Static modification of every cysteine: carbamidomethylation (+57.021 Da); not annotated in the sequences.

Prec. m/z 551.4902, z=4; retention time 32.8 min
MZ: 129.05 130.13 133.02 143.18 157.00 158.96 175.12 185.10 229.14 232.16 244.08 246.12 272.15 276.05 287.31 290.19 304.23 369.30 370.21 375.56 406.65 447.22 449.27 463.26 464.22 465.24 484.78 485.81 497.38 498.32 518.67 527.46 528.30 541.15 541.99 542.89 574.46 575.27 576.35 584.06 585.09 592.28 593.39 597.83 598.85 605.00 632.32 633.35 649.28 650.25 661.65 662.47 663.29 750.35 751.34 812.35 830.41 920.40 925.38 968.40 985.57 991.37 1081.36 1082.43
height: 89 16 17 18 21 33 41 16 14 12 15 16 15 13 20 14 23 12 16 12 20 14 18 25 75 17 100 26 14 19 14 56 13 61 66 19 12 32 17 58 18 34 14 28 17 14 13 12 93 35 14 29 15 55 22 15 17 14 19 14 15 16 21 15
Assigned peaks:
- 175.12: y1+
- 304.23: y2+
- 464.22: y3+
- 592.28: y4+
- 649.28: y5+
- 750.35: y6+
- 968.40: b8+
- 484.78: b8++
- 1081.36: b9+
- 541.15: b9++
- 597.83: b10++
- 447.22: y3-NH3+
- 920.40: y8-H2O+
- 991.37: y9-H2O+
- 129.05: a2+
- 465.24: y3+ M+1
- 593.39: y4+ M+1
- 650.25: y5+ M+1
- 751.34: y6+ M+1
- 1082.43: b9+ M+1
Candidate sequences:
1) GVMMHHCN[Deamidated]LIAGMTGQCER (90%)
Precursor mass error: +2.5 ppm; Intensity explained: 47%; Protein: long-chain-fatty-acid--CoA ligase (ACSL4, A0A0B8RW50); Observed mass: 2201.932 Da

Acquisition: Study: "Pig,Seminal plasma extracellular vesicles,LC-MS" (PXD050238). Species sampled: Sus scrofa domesticus. Conditions of this sample: strain: Yorkshire; material: seminal plasma extracellular vesicles; extract: ultracentrifugation-isolated vesicles, urea lysis, FASP trypsin digest. Peptides were produced with trypsin as the protease. Instrument: Orbitrap Fusion; fragmentation: HCD. Expect fragment mass errors of up to 0.5 m/z.